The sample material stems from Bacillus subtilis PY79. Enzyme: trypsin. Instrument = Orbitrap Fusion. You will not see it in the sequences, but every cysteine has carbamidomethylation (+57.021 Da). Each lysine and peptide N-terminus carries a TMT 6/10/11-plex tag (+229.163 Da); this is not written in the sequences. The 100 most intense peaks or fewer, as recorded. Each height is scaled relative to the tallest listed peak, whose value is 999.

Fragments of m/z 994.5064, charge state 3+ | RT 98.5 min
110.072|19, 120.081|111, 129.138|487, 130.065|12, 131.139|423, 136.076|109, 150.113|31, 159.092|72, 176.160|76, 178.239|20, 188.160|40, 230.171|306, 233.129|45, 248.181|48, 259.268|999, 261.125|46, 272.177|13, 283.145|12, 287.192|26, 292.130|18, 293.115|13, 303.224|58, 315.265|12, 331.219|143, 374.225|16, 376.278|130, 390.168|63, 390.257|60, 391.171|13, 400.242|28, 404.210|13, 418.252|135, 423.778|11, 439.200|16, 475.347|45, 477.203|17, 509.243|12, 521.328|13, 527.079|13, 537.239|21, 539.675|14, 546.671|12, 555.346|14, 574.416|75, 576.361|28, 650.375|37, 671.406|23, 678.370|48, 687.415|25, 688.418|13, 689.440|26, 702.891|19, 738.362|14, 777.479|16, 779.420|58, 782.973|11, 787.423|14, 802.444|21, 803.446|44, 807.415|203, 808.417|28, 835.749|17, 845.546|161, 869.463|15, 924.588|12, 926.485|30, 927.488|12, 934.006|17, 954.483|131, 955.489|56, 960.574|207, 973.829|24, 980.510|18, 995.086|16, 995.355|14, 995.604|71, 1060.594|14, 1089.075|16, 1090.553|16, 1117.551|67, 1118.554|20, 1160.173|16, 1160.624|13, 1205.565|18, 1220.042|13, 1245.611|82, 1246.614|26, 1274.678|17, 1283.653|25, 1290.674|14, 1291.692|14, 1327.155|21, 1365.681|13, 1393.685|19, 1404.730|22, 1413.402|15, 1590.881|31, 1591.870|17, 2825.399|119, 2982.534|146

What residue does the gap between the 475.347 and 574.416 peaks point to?
Here the gap is 99.069, a match for valine (V) with its residue mass of 99.068.

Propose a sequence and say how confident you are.
TSPYEFYQFWINTDDRDVVK, 99%

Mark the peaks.
120.08 is immonium F, 129.14 is tag reporter, 131.14 is tag reporter, 136.08 is immonium Y, 159.09 is immonium W, 230.17 is cleaved tag, 303.22 is a1, 331.22 is b1, 376.28 is y1, 390.17 is internal PYE, 390.26 is a2, 391.17 is internal PYE 13C, 400.24 is b2-H2O, 418.25 is b2, 439.20 is internal FYQ, 475.35 is y2, 477.20 is internal SPYE, 537.24 is internal PYEF, 574.42 is y3, 650.38 is a4, 678.37 is b4, 689.44 is y4, 779.42 is a5, 807.42 is b5, 808.42 is b5 13C, 845.55 is y5, 926.49 is a6, 927.49 is a6 13C, 954.48 is b6, 955.49 is b6 13C, 960.57 is y6, 1117.55 is b7, 1118.55 is b7 13C, 1245.61 is b8, 1246.61 is b8 13C

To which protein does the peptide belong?
Tyrosine--tRNA ligase 1 (tyrS1, P22326), residues 248 to 267.

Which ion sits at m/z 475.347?
m/z: 475.347 | Ion: y2 | Description: the last 2 residues (VK), charge 1+

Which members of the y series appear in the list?
y1, y2, y3, y4, y5 and y6.